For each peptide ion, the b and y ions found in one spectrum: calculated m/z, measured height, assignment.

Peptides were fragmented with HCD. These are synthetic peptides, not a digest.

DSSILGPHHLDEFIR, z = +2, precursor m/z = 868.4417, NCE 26
175.119|28 [y1]
288.203|5 [y2]
290.098|23 [b3]
403.182|29 [b4]
435.271|18 [y3]
465.246|3 [y7++]
516.266|6 [b5]
533.775|12 [y8++]
564.314|58 [y4]
573.288|7 [b6]
582.301|45 [y9++]
610.812|92 [y10++]
651.310|4 [b12++]
667.354|81 [y11++]
679.341|19 [y5]
723.896|26 [y12++]
724.844|8 [b13++]
767.412|22 [y13++]
792.425|25 [y6]
807.400|18 [b8]
810.928|96 [y14++]
929.484|45 [y7]
944.458|13 [b9]
1057.542|11 [b10]
1066.543|13 [y8]
1163.596|49 [y9]
1172.569|41 [b11]
1220.617|100 [y10]
1301.612|14 [b12]
1333.701|33 [y11]
1448.680|6 [b13]
1561.765|13 [b14]

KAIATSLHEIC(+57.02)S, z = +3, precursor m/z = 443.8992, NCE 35
106.050|41 [y1]
200.139|7 [b2]
266.081|9 [y2]
313.223|8 [b3]
384.261|8 [b4]
411.745|61 [b8++]
476.267|100 [b9++]
485.308|2 [b5]
532.809|10 [b10++]
572.340|2 [b6]
612.824|1 [b11++]
685.424|14 [b7]
822.483|4 [b8]
951.526|4 [b9]
1064.610|1 [b10]

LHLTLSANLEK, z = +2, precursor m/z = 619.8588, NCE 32
147.113|8 [y1]
251.150|100 [b2]
276.155|5 [y2]
364.234|27 [b3]
368.721|1 [b7++]
389.239|4 [y3]
425.743|1 [b8++]
465.282|4 [b4]
503.282|6 [y4]
563.317|31 [y10++]
574.320|5 [y5]
578.366|2 [b5]
661.352|13 [y6]
665.398|1 [b6]
736.435|2 [b7]
774.436|11 [y7]
850.478|7 [b8]
875.483|40 [y8]
963.562|2 [b9]
988.567|57 [y9]
1092.605|1 [b10]
1125.626|1 [y10]

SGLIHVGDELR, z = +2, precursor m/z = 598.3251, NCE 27
145.061|1 [b2]
175.119|8 [y1]
258.145|53 [b3]
288.203|36 [y2]
371.229|12 [b4]
413.214|100 [y7++]
417.246|19 [y3]
454.727|1 [b9++]
469.756|44 [y8++]
508.288|44 [b5]
526.298|14 [y9++]
532.273|5 [y4]
554.809|7 [y10++]
589.294|91 [y5]
607.356|49 [b6]
664.378|4 [b7]
688.362|69 [y6]
779.405|12 [b8]
825.421|88 [y7]
908.447|17 [b9]
938.505|12 [y8]
1021.531|4 [b10]
1051.589|1 [y9]

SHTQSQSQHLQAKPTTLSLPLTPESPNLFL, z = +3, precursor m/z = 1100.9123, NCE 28
225.098|79 [b2]
279.170|51 [y2]
326.146|18 [b3]
454.204|17 [b4]
511.226|5 [b9++]
603.350|65 [y5]
631.797|8 [b11++]
667.316|15 [b12++]
669.295|15 [b6]
690.382|22 [y6]
731.363|21 [b13++]
756.327|8 [b7]
884.386|19 [b8]
916.477|91 [y8]
937.479|20 [b17++]
980.995|15 [b18++]
1017.525|12 [y9]
1021.445|18 [b9]
1037.537|100 [b19++]
1086.064|9 [b20++]
1134.529|33 [b10]
1142.606|26 [b21++]
1193.130|52 [b22++]
1227.662|28 [y11]
1241.656|5 [b23++]
1262.587|20 [b11]
1306.177|9 [b24++]
1333.624|21 [b12]
1349.693|8 [b25++]
1461.719|19 [b13]
1511.783|5 [b28++]
1538.819|6 [y28++]

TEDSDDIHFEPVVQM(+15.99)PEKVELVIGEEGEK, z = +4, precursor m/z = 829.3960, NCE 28
147.113|25 [y1]
231.098|100 [b2]
333.177|23 [y3]
346.124|22 [b3]
381.187|6 [y7++]
462.219|25 [y4]
591.262|9 [y5]
595.236|4 [b10++]
648.284|58 [y6]
663.210|5 [b6]
665.367|6 [y12++]
709.373|9 [y19+++]
729.888|5 [y13++]
761.368|59 [y7]
778.414|20 [y14++]
860.436|28 [y8]
884.791|5 [y23+++]
913.353|6 [b8]
915.961|11 [y16++]
965.496|7 [y17++]
973.520|17 [y9]
990.486|13 [y26+++]
1028.829|11 [y27+++]
1063.556|20 [y19++]
1102.563|20 [y10]
1128.077|7 [y20++]
1189.464|9 [b10]
1201.612|27 [y21++]
1201.631|27 [y11]
1329.726|8 [y12]
1555.821|11 [y14]

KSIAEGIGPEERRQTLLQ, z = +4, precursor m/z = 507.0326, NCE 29
147.076|12 [y1]
216.134|1 [b2]
260.160|2 [y2]
265.153|1 [b5++]
293.663|1 [b6++]
329.218|3 [b3]
350.205|1 [b7++]
378.716|1 [b8++]
400.255|7 [b4]
423.902|3 [y10+++]
442.909|1 [y11+++]
457.780|2 [y7++]
475.260|1 [b13+++]
480.604|1 [y12+++]
522.301|2 [y8++]
529.298|4 [b5]
551.629|1 [b15+++]
586.320|38 [b6]
586.823|1 [y9++]
589.323|7 [b16+++]
627.018|21 [b17+++]
635.349|35 [y10++]
663.860|100 [y11++]
699.404|4 [b7]
712.386|1 [b13++]
720.402|5 [y12++]
748.913|13 [y13++]
756.425|1 [b8]
776.416|1 [b14++]
813.434|1 [y14++]
848.952|1 [y15++]

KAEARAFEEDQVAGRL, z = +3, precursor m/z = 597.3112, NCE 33
132.102|4 [y1]
200.139|8 [b2]
208.634|1 [y4++]
258.169|2 [y5++]
278.664|2 [b5++]
288.203|4 [y2]
314.182|1 [b6++]
322.198|1 [y6++]
329.182|3 [b3]
345.224|19 [y3]
379.711|1 [y7++]
387.716|3 [b7++]
416.262|77 [y4]
444.233|3 [y8++]
452.238|8 [b8++]
508.754|2 [y9++]
515.330|40 [y5]
516.759|8 [b9++]
556.320|1 [b5]
574.273|26 [b10++]
627.357|4 [b6]
638.302|13 [b11++]
643.389|30 [y6]
687.836|4 [b12++]
695.857|2 [y12++]
723.355|3 [b13++]
731.376|31 [y13++]
751.865|1 [b14++]
758.416|13 [y7]
774.426|2 [b7]
795.897|43 [y14++]
831.416|100 [y15++]
887.458|8 [y8]
903.468|3 [b8]
1016.501|3 [y9]
1032.511|1 [b9]
1147.538|5 [b10]
1163.569|1 [y10]
1234.606|1 [y11]
1275.596|1 [b11]

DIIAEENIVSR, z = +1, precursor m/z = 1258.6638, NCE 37
175.119|71 [y1]
229.118|82 [b2]
262.151|28 [y2]
342.202|100 [b3]
361.219|24 [y3]
413.239|57 [b4]
474.303|15 [y4]
542.282|31 [b5]
588.346|69 [y5]
671.325|34 [b6]
717.389|56 [y6]
785.368|12 [b7]
846.432|11 [y7]
898.452|17 [b8]
917.469|8 [y8]
1143.637|89 [y10]

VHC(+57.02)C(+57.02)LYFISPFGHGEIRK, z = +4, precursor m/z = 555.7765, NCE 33
147.113|3 [y1]
237.135|8 [b2]
279.102|3 [b4++]
303.214|2 [y2]
335.644|5 [b5++]
347.526|9 [y9+++]
370.214|7 [y6++]
376.537|2 [y10+++]
397.165|7 [b3]
398.725|9 [y7++]
416.298|9 [y3]
417.175|3 [b6++]
463.254|1 [y12+++]
472.259|15 [y8++]
490.710|2 [b7++]
520.785|90 [y9++]
545.341|2 [y4]
557.196|26 [b4]
564.301|100 [y10++]
602.362|15 [y5]
620.844|28 [y11++]
670.280|36 [b5]
694.378|26 [y12++]
739.421|7 [y6]
775.909|6 [y13++]
796.442|16 [y7]
833.343|25 [b6]
912.467|2 [y15++]
943.511|7 [y8]
980.412|12 [b7]
1040.564|10 [y9]
1127.596|6 [y10]

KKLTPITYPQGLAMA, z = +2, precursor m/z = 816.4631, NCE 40
221.095|100 [y2]
257.197|40 [b2]
292.133|11 [y3]
370.281|19 [b3]
471.329|55 [b4]
473.292|14 [b8++]
568.382|13 [b5]
614.358|14 [b11++]
681.466|18 [b6]
687.349|21 [y7]
782.513|22 [b7]
945.577|82 [b8]
1227.710|20 [b11]
1411.831|6 [b13]

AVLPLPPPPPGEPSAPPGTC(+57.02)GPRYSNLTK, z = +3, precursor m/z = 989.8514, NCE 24
147.113|1 [y1]
171.113|8 [b2]
284.197|12 [b3]
381.250|20 [b4]
494.334|13 [b5]
591.386|5 [b6]
774.385|6 [y14++]
901.946|4 [y17++]
1043.505|3 [y20++]
1092.031|6 [y21++]
1140.557|35 [y22++]
1189.084|28 [y23++]
1237.610|100 [y24++]
1294.152|3 [y25++]
1342.679|10 [y26++]
1450.711|1 [y13]
1547.763|1 [y14]
1802.885|1 [y17]

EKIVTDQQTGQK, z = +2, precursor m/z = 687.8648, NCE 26
147.113|6 [y1]
258.145|23 [b2]
275.171|3 [y2]
332.193|10 [y3]
371.229|62 [b3]
433.241|10 [y4]
453.220|1 [y8++]
470.297|28 [b4]
559.296|2 [y10++]
561.299|6 [y5]
571.345|6 [b5]
623.344|18 [y11++]
686.372|12 [b6]
689.358|24 [y6]
804.385|27 [y7]
814.430|1 [b7]
905.432|95 [y8]
942.489|4 [b8]
1004.501|100 [y9]
1043.537|4 [b9]
1100.558|3 [b10]
1117.585|69 [y10]
1228.617|4 [b11]

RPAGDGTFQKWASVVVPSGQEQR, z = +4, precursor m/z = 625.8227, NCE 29
175.119|27 [y1]
249.127|3 [b5++]
254.161|2 [b2]
303.178|9 [y2]
401.196|65 [y7++]
401.696|48 [b8++]
450.730|6 [y8++]
497.247|7 [b5]
529.773|3 [b10++]
554.268|4 [b6]
593.315|3 [y11++]
617.300|16 [y5]
622.812|5 [b11++]
655.316|5 [b7]
658.331|9 [b12++]
701.847|14 [b13++]
704.332|12 [y6]
733.371|4 [b21+++]
751.381|39 [b14++]
800.915|29 [b15++]
801.385|100 [y7]
802.384|68 [b8]
850.449|7 [b16++]
900.453|6 [y8]
930.443|11 [b9]
1058.538|4 [b10]